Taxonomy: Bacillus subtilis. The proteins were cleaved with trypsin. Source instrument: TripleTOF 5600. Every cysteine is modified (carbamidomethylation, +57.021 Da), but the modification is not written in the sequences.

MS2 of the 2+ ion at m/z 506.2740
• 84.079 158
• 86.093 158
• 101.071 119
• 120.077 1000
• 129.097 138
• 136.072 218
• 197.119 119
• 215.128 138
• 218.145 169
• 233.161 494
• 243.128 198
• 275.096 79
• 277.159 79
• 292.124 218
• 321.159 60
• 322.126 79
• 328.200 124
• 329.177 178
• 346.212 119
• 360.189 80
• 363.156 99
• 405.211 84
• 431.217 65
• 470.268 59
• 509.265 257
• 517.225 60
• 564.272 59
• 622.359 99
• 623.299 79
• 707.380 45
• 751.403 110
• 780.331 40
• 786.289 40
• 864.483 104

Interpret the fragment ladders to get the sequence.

The precursor ion at m/z 506.2740 carries charge 2+, so its neutral mass is 1010.533 Da.

We read the y series from the C-terminus, starting from water plus a proton (19.018):
y ion 346.212: +327.194 = a gap (residues unknown)
y ion 509.265: +163.053 = Y
y ion 622.359: +113.094 = L/I
y ion 751.403: +129.044 = E
y ion 864.483: +113.080 = L/I
From the end of the y ladder to the whole peptide (MH+): 147.06 = F

Combined: FLELY<gap 327.194>. These steps give only the mass of each gap. L stands for leucine or isoleucine, which have the same mass.

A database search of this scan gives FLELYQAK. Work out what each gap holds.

327.194 Da is QAK, whose residues add up to 327.191.
Its calculated mass is 1010.544 Da, and the precursor gives 1010.533.

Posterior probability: 99%
Labelled peaks:
Imm-Q: 101.071
a(2): 233.161
y(3)-H2O: 328.200
y(3)-NH3: 329.177
y(3): 346.212
y(4): 509.265
y(5): 622.359
y(6): 751.403
y(7): 864.483